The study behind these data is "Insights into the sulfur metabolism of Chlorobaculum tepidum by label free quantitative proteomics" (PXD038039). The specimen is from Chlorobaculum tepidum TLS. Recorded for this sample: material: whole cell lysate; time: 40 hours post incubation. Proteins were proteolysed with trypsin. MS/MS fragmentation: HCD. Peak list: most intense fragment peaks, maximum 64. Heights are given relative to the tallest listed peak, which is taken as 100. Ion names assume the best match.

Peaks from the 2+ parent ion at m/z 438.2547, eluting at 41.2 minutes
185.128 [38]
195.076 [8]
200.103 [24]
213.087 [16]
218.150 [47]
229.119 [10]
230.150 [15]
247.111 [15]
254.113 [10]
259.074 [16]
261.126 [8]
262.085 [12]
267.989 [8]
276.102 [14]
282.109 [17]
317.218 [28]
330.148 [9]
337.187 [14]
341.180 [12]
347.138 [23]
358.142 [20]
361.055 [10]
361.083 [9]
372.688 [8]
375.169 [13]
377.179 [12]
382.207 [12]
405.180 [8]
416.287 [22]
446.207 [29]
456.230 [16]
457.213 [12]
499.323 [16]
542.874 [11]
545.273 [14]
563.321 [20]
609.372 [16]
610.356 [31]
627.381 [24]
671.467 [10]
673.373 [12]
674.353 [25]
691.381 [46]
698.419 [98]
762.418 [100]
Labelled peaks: 185.13: b2, 218.15: y2, 317.22: y3, 347.14: int(AQM(ox)), 375.17: int(QM(ox)V), 416.29: y4, 446.21: int(AQM(ox)V), 499.32: y5-CH4SO, 563.32: y5, 627.38: y6-CH4SO, 674.35: y6-NH3, 691.38: y6, 698.42: y7-CH4SO, 762.42: y7
Top hit: IAQM(ox)VVAK (almost certain)
Elemental formula: C38H70N10O11S
Error: +0.3 ppm
Bonds covered: 6 of 7
From protein: Deoxyuridine 5'-triphosphate nucleotidohydrolase (dut, O68992)
Residues whose order the peaks leave open: A7-K8